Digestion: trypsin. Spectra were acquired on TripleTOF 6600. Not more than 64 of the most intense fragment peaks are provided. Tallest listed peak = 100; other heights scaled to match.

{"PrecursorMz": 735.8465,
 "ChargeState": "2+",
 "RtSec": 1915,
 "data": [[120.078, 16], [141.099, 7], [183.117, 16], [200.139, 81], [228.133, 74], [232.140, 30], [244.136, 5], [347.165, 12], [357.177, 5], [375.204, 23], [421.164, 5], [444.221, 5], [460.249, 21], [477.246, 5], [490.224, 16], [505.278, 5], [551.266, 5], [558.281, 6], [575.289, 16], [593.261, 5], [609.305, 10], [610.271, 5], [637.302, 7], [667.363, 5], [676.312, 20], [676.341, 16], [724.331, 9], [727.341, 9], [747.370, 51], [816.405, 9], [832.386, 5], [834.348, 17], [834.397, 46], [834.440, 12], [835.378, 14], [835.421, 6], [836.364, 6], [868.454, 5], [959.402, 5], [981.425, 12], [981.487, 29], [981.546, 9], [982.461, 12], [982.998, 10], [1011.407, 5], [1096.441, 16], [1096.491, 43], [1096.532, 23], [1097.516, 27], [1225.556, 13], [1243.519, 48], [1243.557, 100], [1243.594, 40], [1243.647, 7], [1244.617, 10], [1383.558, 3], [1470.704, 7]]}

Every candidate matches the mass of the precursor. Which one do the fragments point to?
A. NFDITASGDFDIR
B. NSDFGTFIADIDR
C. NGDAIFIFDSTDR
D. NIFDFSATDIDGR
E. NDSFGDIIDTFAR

NIFDFSATDIDGR, option D. How many b and y ions does each candidate match? 1 for A, 0 for B, 1 for C, 13 for D and 2 for E.

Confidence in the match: almost certain, 99%
Annotation:
232.14  y2
347.17  y3
460.25  y4
575.29  y5
747.37  y7
834.40  y8
1096.49  y10
1243.56  y11
228.13  b2
375.20  b3
490.22  b4
637.30  b5
724.33  b6
1225.56  y11-H2O
200.14  a2
609.31  a5
727.34  precursor-NH3(2+)
120.08  F immonium